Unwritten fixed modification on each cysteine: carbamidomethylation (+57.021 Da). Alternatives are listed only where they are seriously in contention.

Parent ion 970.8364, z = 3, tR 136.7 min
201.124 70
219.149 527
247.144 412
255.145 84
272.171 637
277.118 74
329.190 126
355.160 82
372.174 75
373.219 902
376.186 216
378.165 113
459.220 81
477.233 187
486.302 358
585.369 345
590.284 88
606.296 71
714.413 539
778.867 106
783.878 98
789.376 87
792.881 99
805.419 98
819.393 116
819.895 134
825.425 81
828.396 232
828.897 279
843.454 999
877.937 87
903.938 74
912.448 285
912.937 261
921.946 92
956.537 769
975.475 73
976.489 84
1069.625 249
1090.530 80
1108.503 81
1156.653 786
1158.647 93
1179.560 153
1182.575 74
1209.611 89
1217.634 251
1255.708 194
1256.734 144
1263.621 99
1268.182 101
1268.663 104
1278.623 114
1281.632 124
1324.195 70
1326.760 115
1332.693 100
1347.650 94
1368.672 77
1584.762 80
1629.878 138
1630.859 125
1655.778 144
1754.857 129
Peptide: VFETPQEIHTVSSEAVSLLEEVITPR
Estimated confidence: 0.99
Molecular formula: C129H208N32O44
Explained intensity: 81%
Backbone bonds with an ion: 17 of 25
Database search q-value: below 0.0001
Neutral mass: 2909.487 Da
Stretches of unproven order: V1-F2, P5-T10, S13-E14, P25-R26
Marked peaks: 201.124 internal TV; 219.149 a2; 247.144 b2; 255.145 y2-NH3; 272.171 y2; 277.118 internal FE; 355.160 internal PQE; 372.174 internal LEE; 373.219 y3; 376.186 b3; 378.165 internal FET; 459.220 b4-H2O; 477.233 b4; 486.302 y4; 585.369 y5; 714.413 y6; 783.878 b14-H2O^2; 792.881 b14^2; 819.393 b15-H2O^2; 819.895 b15-H2O^2 isotope; 828.396 b15^2; 828.897 b15^2 isotope; 843.454 y7; 877.937 b16^2; 912.448 b17-H2O^2; 912.937 b17-NH3^2; 956.537 y8; 1069.625 y9; 1090.530 b20-NH3^2; 1156.653 y10; 1182.575 b10; 1217.634 y22^2; 1281.632 b11; 1326.760 y12; 1332.693 y24^2; 1368.672 b12; 1584.762 b14; 1629.878 y15; 1655.778 b15; 1754.857 b16

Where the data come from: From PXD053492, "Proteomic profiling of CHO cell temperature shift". Sample organism: Cricetulus griseus. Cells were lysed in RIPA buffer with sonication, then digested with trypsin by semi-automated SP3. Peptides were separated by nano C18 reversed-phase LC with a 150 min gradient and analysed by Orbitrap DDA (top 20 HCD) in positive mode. Sample conditions: strain: CHO-K1 (monoclonal antibody producing); material: cells; medium: SFM-II; treatment: temperature shift to 31 °C. Proteins were subjected to digestion with trypsin. Instrument = Orbitrap Eclipse; fragmentation = HCD.